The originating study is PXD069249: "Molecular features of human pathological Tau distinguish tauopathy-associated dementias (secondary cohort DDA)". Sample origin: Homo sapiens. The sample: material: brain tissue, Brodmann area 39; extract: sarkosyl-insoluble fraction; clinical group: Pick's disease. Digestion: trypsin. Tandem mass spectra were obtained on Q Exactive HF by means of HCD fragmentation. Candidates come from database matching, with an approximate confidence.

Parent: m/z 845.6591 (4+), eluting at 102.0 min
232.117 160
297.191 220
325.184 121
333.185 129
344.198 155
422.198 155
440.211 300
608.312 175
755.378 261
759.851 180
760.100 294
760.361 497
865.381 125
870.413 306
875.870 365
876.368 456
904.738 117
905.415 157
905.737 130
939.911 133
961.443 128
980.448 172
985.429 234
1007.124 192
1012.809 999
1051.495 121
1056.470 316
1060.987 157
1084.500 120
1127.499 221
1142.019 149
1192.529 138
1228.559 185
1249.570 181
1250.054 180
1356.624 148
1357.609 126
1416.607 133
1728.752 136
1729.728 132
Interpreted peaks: none made
Best hit: none found
Precursor neutral mass: 3378.607 Da